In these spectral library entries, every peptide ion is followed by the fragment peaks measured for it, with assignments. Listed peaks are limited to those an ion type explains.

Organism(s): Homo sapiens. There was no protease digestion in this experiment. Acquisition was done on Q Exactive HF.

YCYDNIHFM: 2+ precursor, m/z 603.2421
- [86.10, 0.129] <L/I immonium>
- [110.07, 0.125] <H immonium>
- [120.08, 0.183] <F immonium>
- [136.08, 1.000] <Y immonium>
- [239.09, 0.392] <a2>
- [267.08, 0.142] <b2>
- [285.14, 0.078] <internal-HF>
- [297.13, 0.043] <y2>
- [365.19, 0.036] <internal-NIH>
- [393.14, 0.036] <internal-YDN>
- [434.19, 0.283] <y3>
- [480.22, 0.059] <internal-DNIH>
- [661.31, 0.083] <y5>
- [776.34, 0.134] <y6>
- [939.40, 0.281] <y7>
- [1042.41, 0.162] <y8>
Match probability: 99%

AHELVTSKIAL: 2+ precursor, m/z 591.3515
- [84.08, 0.301] <K-NH3 immonium>
- [86.10, 0.519] <L/I immonium>
- [110.07, 0.184] <H immonium>
- [132.10, 0.080] <y1>
- [181.11, 0.174] <a2>
- [185.13, 0.119] <y2-H2O>
- [203.14, 0.110] <y2>
- [209.10, 1.000] <b2>
- [216.13, 0.143] <internal-SK>
- [317.18, 0.078] <internal-TSK>
- [338.15, 0.487] <b3>
- [451.23, 0.231] <b4>
- [522.30, 0.073] <a5>
- [550.30, 0.174] <b5>
- [633.34, 0.069] <b6-H2O>
- [651.35, 0.133] <b6>
- [731.47, 0.061] <y7>
- [738.38, 0.056] <b7>
- [866.47, 0.069] <b8>
- [973.59, 0.070] <y9>
Match probability: 90%

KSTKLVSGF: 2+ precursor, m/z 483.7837
- [72.08, 0.401] <V immonium>
- [74.06, 0.170] <T immonium>
- [84.08, 1.000] <K-NH3 immonium>
- [86.10, 0.391] <L/I immonium>
- [120.08, 0.252] <F immonium>
- [166.09, 0.395] <y1>
- [223.11, 0.127] <y2>
- [310.14, 0.066] <y3>
- [430.27, 0.048] <internal-STKL>
- [475.27, 0.051] <precursor-NH3(2+)>
- [838.47, 0.057] <y8>
Match probability: 99%